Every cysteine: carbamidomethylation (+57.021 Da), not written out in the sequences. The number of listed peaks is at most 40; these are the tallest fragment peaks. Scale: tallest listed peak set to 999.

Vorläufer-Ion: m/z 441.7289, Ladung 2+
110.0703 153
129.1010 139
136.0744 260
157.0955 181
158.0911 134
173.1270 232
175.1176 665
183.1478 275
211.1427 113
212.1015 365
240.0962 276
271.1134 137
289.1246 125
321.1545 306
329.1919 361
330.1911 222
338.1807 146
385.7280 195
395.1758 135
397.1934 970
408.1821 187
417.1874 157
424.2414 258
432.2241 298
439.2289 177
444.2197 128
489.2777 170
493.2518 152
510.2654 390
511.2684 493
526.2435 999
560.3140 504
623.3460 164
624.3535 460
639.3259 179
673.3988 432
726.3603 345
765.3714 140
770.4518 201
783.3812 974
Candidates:
1. VGSIGMYR: firm, 99%
Molecular formula: C38H63N11O11S
Monoisotopic mass: 881.4429 Da
Share of listed intensity explained: 37%
Bonds covered: 6 of 7
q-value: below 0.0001
From protein: ESX-1 secretion system protein EccCb1 (eccCb1, P9WNB1)
Taxon: Mycobacterium tuberculosis
Neutral mass: 881.443 Da
Peak identities:
* 526.2435 = y4
* 783.3812 = y7
* 175.1176 = y1
* 726.3603 = y6
* 321.1545 = y2-NH3
* 136.0744 = Imm-Y
* 157.0955 = b2
* 639.3259 = y5
* 338.1807 = y2
* 765.3714 = y7-H2O
* 129.1010 = a2
* 158.0911 = y1-NH3

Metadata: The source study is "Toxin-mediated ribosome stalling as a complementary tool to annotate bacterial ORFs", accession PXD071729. The sample derives from Mycobacterium tuberculosis H37Rv. Proteins were subjected to digestion with trypsin. What were the spectra measured on? Orbitrap Eclipse.